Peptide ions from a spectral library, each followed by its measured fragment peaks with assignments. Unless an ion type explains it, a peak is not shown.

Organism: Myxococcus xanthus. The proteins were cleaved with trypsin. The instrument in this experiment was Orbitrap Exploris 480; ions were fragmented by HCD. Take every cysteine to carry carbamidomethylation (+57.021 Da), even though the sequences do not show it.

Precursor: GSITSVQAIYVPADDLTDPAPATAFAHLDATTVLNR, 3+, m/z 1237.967
289.161 4 y2
313.187 3 internal QAI
341.182 3 b4-18
359.192 6 b4
386.204 3 internal SVQA
399.150 4 internal PADD
402.246 6 y3
428.213 6 b5-18
509.272 8 internal PAPATA
512.234 3 internal PADDL
527.283 12 b6-18
545.294 5 b6
613.282 4 internal PADDLT
655.341 4 b7-18
673.351 3 b7
726.378 12 b8-18
744.389 15 b8
774.450 10 y7
839.462 12 b9-18
849.452 7 y16^2
857.473 10 b9
889.468 7 y8
933.497 24 y18^2
991.015 3 y19^2
1002.538 11 b10-18
1020.536 7 b10
1098.081 6 y21^2
1101.593 8 b11-18
1119.606 9 b11
1139.617 6 y10
1155.593 6 y22^2
1210.654 4 y11
1288.153 4 y25-18^2
1288.649 7 y25-17^2
1297.156 100 y25^2
1346.692 23 y26^2
1357.725 4 y12
1428.224 38 y27^2
1484.763 16 y28^2
1520.280 12 y29^2
1575.796 9 y30-17^2
1584.304 8 y30^2
1697.906 15 y16
1865.995 41 y18
1981.021 4 y19
2082.057 3 y20
2593.281 3 y25
Conf.: 99%

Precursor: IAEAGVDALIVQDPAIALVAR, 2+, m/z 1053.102
272.125 7 internal AEA
300.157 4 internal DAL
314.171 8 b3
329.144 4 internal AEAG
343.163 7 internal VQD
345.225 7 y3
385.209 6 b4
442.223 5 b5
456.241 4 internal IVQD
458.310 4 y4
513.302 7 a6
529.346 11 y5
541.297 11 b6
638.318 7 b7-18
656.318 12 b7
699.366 5 a8
709.354 7 b8-18
727.362 29 b8
810.518 69 y8
822.437 6 b9-18
840.447 33 b9
925.542 31 y9
953.527 15 b10
1035.576 4 y10-18
1036.569 5 y10-17
1152.672 100 y11
1265.755 69 y12
1378.841 32 y13
1449.867 16 y14
1564.903 38 y15
1663.991 5 y16
1664.989 5 y16 M+1
1721.006 9 y17
1792.005 3 y18
Conf.: 99%

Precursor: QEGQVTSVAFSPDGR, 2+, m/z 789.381
258.109 17 b2
285.155 3 internal GQV
297.119 9 b3-18
298.104 5 b3-17
315.130 28 b3
414.198 4 internal EGQV
415.194 5 a4
425.179 14 b4-18
426.162 37 b4-17
443.189 17 b4
444.221 27 y4
524.246 7 b5-18
525.230 27 b5-17
531.252 42 y5
542.257 10 b5
626.279 16 b6-17
643.303 3 b6
678.320 34 y6
713.312 3 b7-17
731.349 3 y7-18
749.357 70 y7
780.376 73 precursor-18^2
811.390 4 b8-18
829.404 3 b8
848.426 20 y8
883.422 4 b9-17
935.456 48 y9
1029.492 3 b10-18
1036.504 100 y10
1135.572 37 y11
1263.630 7 y12
1320.654 30 y13
1328.612 3 b13-18
Conf.: 99%

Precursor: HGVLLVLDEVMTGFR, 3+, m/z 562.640
379.210 28 y3
407.239 21 b4
480.258 48 y4
520.328 51 b5
611.297 100 y5
619.395 71 b6
710.365 33 y6
732.478 15 b7
839.415 23 y7
847.503 28 b8
954.447 29 y8
976.541 38 b9
Conf.: 99%